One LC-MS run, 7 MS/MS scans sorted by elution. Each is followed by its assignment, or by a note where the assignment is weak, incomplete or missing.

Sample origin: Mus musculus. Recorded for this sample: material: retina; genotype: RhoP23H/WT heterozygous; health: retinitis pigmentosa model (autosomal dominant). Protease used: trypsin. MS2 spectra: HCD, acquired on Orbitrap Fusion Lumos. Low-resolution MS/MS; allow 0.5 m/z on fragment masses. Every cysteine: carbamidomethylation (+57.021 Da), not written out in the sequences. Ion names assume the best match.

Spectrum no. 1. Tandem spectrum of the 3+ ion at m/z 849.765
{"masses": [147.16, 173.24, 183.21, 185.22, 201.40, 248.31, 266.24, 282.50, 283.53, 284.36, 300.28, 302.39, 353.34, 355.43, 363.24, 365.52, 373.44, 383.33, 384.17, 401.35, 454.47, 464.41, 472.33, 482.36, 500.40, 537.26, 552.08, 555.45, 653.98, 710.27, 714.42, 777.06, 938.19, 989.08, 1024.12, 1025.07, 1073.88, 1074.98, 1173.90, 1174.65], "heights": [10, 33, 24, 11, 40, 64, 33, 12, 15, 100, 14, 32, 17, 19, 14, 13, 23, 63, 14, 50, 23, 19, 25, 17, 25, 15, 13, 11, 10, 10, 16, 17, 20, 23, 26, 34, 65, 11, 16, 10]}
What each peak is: y1 +K = 147.16 | y2 +T = 248.31 | y3 +D = 363.24 | y4 +T = 464.41 | y6 +SY = 714.42 | y17++ = 938.19 | y19++ +AT = 1024.12 | y20++ +V = 1073.88 | y22++ +TV = 1173.90 | b3 +VTT = 302.39 | b4 +V = 401.35 | b5 +V = 500.40 | b2-H2O = 183.21 | b3-H2O = 284.36 | b4-H2O = 383.33 | b5-H2O = 482.36 | a2 = 173.24 | b2 or b4++ = 201.40 | b4-H2O M+1 = 384.17
Proposed peptide: VTTVVATPGQGPDRPQEVSYTDTK selected as M+1
Confidence: 0.80
Lower-ranked matches: VTTVVATPGQ[Deamidated]GPDRPQEVSYTDTK, probability 0.05; VTTVVATPGQGPDRPQ[Deamidated]EVSYTDTK, probability 0.05

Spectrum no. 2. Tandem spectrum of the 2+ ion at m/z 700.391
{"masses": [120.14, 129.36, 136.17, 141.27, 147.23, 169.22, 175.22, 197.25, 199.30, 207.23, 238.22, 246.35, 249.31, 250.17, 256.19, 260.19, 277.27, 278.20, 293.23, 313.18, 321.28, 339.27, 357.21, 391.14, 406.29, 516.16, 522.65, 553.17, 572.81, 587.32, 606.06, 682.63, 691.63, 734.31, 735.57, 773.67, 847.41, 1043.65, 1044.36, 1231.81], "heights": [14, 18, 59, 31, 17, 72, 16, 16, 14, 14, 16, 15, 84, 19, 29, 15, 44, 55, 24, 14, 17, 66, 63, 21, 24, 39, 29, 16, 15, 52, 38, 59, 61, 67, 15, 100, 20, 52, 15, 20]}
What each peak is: y1 +R = 175.22 | y5 = 516.16 | y6 +A = 587.32 | y7 +F = 734.31 | y8 +I = 847.41 | y10 +PV = 1043.65 | y10++ = 522.65 | y11++ +T = 572.81 | y12 +S = 1231.81 | b2 +PA = 169.22 | b3 +S = 256.19 | b4 +T = 357.21 | b6 +PV = 553.17 | b3-H2O = 238.22 | b4-H2O = 339.27 | a2 = 141.27 | precursor-H2O++ = 691.63 | F immonium = 120.14
Proposed peptide: PASTPVIFAGGQVR
Confidence: 0.99
Modified residues: none
Backbone bonds with an ion: 8 of 13

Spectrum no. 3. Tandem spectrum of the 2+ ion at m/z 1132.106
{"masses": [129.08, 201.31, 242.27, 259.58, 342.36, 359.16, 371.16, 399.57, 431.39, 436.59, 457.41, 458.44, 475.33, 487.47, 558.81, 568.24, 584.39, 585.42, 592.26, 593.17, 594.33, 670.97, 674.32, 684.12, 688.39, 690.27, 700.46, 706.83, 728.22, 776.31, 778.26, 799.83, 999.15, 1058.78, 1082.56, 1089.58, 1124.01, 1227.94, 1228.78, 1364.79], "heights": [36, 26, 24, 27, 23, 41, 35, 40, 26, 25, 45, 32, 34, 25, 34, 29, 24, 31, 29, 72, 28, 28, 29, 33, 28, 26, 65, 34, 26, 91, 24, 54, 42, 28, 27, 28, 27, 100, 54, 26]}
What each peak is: y4 = 475.33 | y7 +SLT = 776.31 | y11 = 1227.94 | y12 +H = 1364.79 | y19++ = 1082.56 | b6 = 700.46 | b19++ = 1058.78 | y2-H2O = 242.27 | y12-H2O++ = 674.32 | b5-H2O = 568.24 | y11 M+1 = 1228.78
Proposed peptide: VDQDQNVVHPQLLSLTSQLK selected as M+1
Confidence: 0.70
Lower-ranked matches: VDQDQN[Deamidated]VVHPQLLSLTSQLK, probability 0.05; VDQDQNVVHPQ[Deamidated]LLSLTSQLK, probability 0.05

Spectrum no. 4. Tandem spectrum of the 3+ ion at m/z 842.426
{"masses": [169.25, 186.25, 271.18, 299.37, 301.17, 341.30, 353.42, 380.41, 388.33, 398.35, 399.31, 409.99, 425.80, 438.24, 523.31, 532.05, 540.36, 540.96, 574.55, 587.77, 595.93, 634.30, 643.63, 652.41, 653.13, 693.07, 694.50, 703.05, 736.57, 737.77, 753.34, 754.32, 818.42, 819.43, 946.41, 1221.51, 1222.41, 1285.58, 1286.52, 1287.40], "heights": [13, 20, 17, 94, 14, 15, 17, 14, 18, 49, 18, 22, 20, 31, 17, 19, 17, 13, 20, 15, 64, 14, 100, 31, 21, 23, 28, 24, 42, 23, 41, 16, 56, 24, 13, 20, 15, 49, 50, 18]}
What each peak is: y3 +GPK = 301.17 | y4 +S = 388.33 | y7 +PFW = 818.42 | y7++ = 409.99 | y9 +GA = 946.41 | y12 +TSS = 1221.51 | b6 = 753.34 | b7++ +P = 425.80 | b9++ +PD = 532.05 | b10++ +Q = 595.93 | b11++ +L = 652.41 | b12++ +T = 703.05 | b11-H2O++ = 643.63 | b6 M+1 = 754.32 | y7 M+1 = 819.43 | y12 M+1 = 1222.41
Proposed peptide: QLLHNFPPDQLTSSGAPFWSGPK selected as M+1
Confidence: 0.85
Modified residues: none
Backbone bonds with an ion: 10 of 22

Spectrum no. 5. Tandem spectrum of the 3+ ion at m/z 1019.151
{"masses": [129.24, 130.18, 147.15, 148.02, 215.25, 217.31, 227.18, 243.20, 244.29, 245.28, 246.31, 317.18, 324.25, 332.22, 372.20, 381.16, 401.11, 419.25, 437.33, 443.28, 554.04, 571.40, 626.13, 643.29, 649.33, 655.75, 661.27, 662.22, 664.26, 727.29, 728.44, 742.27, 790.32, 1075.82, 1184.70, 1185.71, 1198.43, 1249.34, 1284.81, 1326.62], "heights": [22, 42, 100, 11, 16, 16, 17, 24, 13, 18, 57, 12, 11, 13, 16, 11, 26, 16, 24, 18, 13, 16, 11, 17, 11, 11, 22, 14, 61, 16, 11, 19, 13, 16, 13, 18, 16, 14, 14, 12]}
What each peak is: y1 +Q = 147.15 | y2 +V = 246.31 | y3 +A = 317.18 | y25++ = 1284.81 | b2 +IE = 243.20 | b6 = 661.27 | y1-H2O = 129.24 | y1-NH3 = 130.18 | b6-H2O = 643.29 | a2 = 215.25
Proposed peptide: IEPFSSPPELPDVMKPQDSGGSANEQAVQ selected as M+1
Confidence: 0.40
Lower-ranked matches: IEPFSSPPELPDVMKPQDSGGSAN[Deamidated]EQAVQ, probability 0.05; IEPFSSPPELPDVMKPQ[Deamidated]DSGGSANEQAVQ, probability 0.05

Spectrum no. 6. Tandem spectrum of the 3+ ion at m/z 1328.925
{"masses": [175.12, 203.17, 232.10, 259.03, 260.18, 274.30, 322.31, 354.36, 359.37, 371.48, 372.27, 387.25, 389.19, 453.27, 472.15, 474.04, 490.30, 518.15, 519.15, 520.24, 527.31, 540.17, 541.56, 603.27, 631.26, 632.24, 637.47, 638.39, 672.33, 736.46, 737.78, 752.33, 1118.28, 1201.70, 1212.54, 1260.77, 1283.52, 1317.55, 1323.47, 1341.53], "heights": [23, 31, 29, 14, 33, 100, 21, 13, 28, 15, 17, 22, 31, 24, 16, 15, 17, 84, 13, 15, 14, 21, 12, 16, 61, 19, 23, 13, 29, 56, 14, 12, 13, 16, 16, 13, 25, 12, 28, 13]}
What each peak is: y1 +R = 175.12 | y2 +F = 322.31 | y3 +M = 453.27 | y5 +LA = 637.47 | y6 +D = 752.33 | y10 = 1212.54 | b2 +MA = 203.17 | b3 +A = 274.30 | b4 +I = 387.25 | b5 +S = 474.04 | b6 +E = 603.27 | b7-H2O = 672.33 | y5 M+1 = 638.39
Proposed peptide: MAAISESNINLCGSHCGVSIGEDGPSQM[Oxidation]ALEDLAMFR selected as M+1
Confidence: 0.30
Lower-ranked matches: MAAISESNINLCGSHCGVSIGEDGPSQ[Deamidated]M[Oxidation]ALEDLAMFR, probability 0.20; MAAISESNIN[Deamidated]LCGSHCGVSIGEDGPSQM[Oxidation]ALEDLAMFR, probability 0.15; MAAISESN[Deamidated]INLCGSHCGVSIGEDGPSQM[Oxidation]ALEDLAMFR, probability 0.15

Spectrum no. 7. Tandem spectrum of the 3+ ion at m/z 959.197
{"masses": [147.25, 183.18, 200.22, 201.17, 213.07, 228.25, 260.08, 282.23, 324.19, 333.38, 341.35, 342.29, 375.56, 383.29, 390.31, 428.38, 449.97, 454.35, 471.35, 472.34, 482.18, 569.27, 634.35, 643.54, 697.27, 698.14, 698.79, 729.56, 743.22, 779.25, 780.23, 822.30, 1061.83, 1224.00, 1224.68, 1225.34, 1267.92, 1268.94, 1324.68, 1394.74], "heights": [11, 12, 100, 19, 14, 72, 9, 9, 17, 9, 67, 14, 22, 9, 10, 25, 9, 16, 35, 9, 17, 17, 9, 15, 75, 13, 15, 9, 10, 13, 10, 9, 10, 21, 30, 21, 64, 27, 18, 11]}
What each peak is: y1 +K = 147.25 | y4 +PNI = 471.35 | y12 = 1394.74 | y22++ = 1224.68 | y23++ +S = 1267.92 | y24++ +I = 1324.68 | b2 +NL = 228.25 | b3 +I = 341.35 | b4 +S = 428.38 | y4-NH3 = 454.35 | a2 = 200.22 | y4 M+1 = 472.34
Proposed peptide: NLISPDLGVVFLNVPEN[Deamidated]LKDPEPNIK
Confidence: 0.70
Lower-ranked matches: NLISPDLGVVFLNVPENLKDPEPNIK selected as M+1, probability 0.10